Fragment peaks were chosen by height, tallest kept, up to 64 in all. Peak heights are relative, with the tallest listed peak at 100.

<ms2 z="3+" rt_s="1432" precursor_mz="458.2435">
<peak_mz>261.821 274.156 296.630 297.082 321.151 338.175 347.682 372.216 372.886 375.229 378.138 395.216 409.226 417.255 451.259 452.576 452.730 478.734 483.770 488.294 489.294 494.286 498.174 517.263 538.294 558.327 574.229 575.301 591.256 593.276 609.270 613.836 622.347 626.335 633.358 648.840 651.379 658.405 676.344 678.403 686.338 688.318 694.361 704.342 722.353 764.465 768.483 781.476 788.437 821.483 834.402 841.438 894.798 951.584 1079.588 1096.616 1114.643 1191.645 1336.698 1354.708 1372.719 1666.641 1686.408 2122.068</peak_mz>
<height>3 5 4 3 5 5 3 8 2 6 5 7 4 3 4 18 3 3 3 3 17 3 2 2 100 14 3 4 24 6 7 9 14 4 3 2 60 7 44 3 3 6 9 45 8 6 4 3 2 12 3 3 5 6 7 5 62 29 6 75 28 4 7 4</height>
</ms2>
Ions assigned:
y2	338.175
y3	451.259
y4	538.294
y5	651.379
y6	764.465
y7	821.483
y8^2+	489.294
y9	1114.643
y9^3+	372.216
y10^2+	622.347
b5	609.270
b6	722.353
b10	1191.645
y2-NH3	321.151
y9-H2O	1096.616
y10-NH3^2+	613.836
b3-H2O	378.138
b5-H2O	591.256
b5-NH3^2+	296.630
b6-H2O	704.342
b8-H2O^2+	452.730
a6	694.361
prec-NH3^3+	452.576
prec	1372.719
Assignment: EEHRGLLSIRY (99%)
PTMs: none | Calculated mass: 1371.7259 Da | Precursor error: -12.5 ppm | Intensity explained: 64% | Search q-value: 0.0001 | From protein: Alpha-centractin (ACTR1A, P61163) | Neutral mass: 1371.709 Da

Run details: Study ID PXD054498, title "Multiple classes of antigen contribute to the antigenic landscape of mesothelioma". The biological material was derived from Homo sapiens. Conditions of this sample: material: pleural effusion cells; clinical group: epithelioid malignant pleural mesothelioma; extract: HLA class I peptides (W6/32 immunoprecipitation). Peptides analyzed as is, no protease digest. Acquisition was done on Bruker Daltonics timsTOF series.